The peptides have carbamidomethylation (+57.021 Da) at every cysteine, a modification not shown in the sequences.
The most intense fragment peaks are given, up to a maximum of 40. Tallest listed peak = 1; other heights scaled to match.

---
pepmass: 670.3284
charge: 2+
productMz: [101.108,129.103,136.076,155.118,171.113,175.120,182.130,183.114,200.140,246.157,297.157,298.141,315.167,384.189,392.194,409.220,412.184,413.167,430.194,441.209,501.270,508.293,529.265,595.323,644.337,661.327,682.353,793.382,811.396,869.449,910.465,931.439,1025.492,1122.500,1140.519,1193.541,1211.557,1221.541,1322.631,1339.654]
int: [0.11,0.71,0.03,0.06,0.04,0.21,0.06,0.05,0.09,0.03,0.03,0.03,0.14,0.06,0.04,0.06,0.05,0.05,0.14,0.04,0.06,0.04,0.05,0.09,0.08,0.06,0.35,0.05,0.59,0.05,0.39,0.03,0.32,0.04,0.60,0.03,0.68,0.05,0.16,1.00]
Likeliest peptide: KADDVESSVYAR, 0.99
Modified residues: none
Calculated monoisotopic mass: 1338.6416 Da
Mass error: +0.5 ppm
Bond coverage: 11 of 11
From protein: DNA-directed RNA polymerase subunit beta' (rpoC, A0ABY3Z3N9)
Location: 907-918
Order not shown by the fragments: none
Interpreted peaks:
a1+	101.11
Y immonium	136.08
y1+	175.12
b2-H2O+	182.13
b2-NH3+	183.11
b2+	200.14
y2+	246.16
b3-H2O+	297.16
b3-NH3+	298.14
b3+	315.17
y3-NH3+	392.19
y3+	409.22
b4-H2O+	412.18
b4-NH3+	413.17
b4+	430.19
a5+	501.27
y4+	508.29
b5+	529.27
y5+	595.32
p-H2O++	661.33
y6+	682.35
y7-H2O+	793.38
y7+	811.40
y8+	910.47
b9+	931.44
y9+	1025.49
y10-H2O+	1122.50
y10+	1140.52
y11-H2O+	1193.54
y11+	1211.56
p+	1339.65

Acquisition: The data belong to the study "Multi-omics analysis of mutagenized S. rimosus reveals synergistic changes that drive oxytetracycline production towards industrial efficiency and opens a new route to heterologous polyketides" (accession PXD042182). Species: Streptomyces rimosus subsp. rimosus. Sample conditions: material: cells. Protease for the digest: trypsin. The mass spectrometer used for acquisition was Q Exactive HF. The peak lists were processed by MaxQuant, which moves fragments of known charge to their 1+ m/z.